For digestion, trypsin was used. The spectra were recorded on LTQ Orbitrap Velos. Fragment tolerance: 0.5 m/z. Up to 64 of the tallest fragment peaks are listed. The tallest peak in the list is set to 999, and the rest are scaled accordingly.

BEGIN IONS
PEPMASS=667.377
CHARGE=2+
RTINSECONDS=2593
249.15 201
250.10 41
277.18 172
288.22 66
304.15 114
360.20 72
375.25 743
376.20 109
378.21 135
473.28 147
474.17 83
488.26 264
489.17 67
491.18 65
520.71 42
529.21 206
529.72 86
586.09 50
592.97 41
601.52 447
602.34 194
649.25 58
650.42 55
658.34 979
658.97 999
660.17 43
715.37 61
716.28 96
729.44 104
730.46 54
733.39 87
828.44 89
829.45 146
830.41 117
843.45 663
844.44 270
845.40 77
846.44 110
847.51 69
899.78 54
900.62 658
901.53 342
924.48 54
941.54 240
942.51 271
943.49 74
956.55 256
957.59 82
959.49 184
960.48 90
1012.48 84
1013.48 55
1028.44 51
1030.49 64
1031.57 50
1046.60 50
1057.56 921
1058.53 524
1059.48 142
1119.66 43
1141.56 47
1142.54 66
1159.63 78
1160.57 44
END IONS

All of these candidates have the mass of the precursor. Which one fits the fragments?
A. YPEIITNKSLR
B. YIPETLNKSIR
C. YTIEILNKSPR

B; YIPETLNKSIR. Ion matches (b and y): 8 for A, 10 for B and 8 for C.

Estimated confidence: 99%
Peaks accounted for:
288.22 → y2
375.25 → y3
1057.56 → y9
529.21 → y9 2+
277.18 → b2
959.49 → b8
1046.60 → b9
1159.63 → b10
941.54 → b8-H2O
1028.44 → b9-H2O
1141.56 → b10-H2O
1142.54 → b10-NH3
249.15 → a2
942.51 → b8-NH3 or y8-H2O
658.34 → precursor-H2O 2+
376.20 → y3 M+1
1058.53 → y9 M+1
1160.57 → b10 M+1